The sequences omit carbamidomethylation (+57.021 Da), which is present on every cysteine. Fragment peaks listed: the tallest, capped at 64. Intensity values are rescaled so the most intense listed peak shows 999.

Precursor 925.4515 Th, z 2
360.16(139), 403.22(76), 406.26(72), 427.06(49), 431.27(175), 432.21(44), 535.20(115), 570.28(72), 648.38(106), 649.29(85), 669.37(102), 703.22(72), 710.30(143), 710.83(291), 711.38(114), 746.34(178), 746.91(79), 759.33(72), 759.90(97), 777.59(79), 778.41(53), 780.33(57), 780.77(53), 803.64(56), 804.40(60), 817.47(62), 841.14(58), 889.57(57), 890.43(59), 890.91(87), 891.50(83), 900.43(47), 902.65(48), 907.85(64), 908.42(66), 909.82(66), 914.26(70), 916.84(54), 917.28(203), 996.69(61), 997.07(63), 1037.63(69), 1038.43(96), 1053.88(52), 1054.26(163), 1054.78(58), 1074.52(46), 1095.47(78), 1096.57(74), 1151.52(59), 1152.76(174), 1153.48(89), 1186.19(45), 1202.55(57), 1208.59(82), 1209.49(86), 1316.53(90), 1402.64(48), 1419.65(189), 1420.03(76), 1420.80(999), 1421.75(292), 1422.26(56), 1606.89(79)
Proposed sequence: MIDAPNGGGFLEIETASK
Certainty: very high
PTMs: none | Formula: C80H128N20O28S | Theoretical neutral mass: 1848.8928 Da | Mass error: -2.3 ppm | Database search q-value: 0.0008 | Protein: Calmodulin (AB1Y20_001329, A0AB34KD48) | Observed mass: 1848.888 Da | Residues whose order the peaks leave open: M1-I2, P5-N6, T15-K18
Annotated peaks: 710.83: y14²⁺ | 917.28: p-NH3²⁺ | 1419.65: y14 | 746.34: y15²⁺ | 431.27: b4 | 360.16: b3 | 535.20: y5 | 648.38: y6 | 1208.59: y12 | 777.59: y7 | 403.22: a4 | 759.33: y7-H2O | 406.26: y4 | 1037.63: y9 | 1151.52: y11 | 890.43: y8 | 1202.55: b12 | 803.64: y16²⁺ | 1402.64: y14-NH3 | 432.21: b4 13C

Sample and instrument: Sampled organism(s): Prymnesium parvum. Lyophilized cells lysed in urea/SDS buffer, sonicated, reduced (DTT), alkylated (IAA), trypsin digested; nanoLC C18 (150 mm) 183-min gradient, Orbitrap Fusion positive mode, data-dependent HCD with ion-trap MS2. Digestion protease: trypsin. Tandem mass spectra were obtained on Orbitrap Fusion by means of CID fragmentation. Fragment tolerance: 0.5 m/z.